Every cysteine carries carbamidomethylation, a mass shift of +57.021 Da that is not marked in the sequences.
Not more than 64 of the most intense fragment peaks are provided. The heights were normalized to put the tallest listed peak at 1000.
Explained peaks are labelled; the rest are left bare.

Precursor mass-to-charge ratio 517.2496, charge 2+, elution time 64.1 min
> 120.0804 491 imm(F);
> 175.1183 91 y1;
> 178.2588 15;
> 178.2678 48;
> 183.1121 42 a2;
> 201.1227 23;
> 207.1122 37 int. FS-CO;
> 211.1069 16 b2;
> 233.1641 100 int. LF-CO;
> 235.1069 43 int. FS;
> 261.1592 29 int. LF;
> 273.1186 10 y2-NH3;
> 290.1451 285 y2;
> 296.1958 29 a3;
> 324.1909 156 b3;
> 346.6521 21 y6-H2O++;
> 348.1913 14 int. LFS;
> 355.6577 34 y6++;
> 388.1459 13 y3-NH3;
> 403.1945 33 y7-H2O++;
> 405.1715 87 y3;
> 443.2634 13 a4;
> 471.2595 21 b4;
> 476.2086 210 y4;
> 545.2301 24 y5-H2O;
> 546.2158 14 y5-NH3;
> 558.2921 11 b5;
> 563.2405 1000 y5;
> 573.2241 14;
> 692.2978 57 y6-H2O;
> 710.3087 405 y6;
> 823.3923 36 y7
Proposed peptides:
1) [Gln->pyro-Glu]-QVLFSADDR (99%)
Calculated monoisotopic mass: 1032.4876 Da | Precursor mass error: -2.9 ppm | Source protein: Fructose-bisphosphate aldolase (ALDOC, A0A096P398) | Neutral mass: 1032.485 Da

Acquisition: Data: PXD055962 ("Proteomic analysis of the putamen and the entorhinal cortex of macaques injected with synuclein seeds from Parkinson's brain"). Experimental condition: organism: Papio (baboon). Protease for the digest: trypsin. Peptides were fragmented with HCD and the spectra were recorded on Orbitrap Fusion Lumos.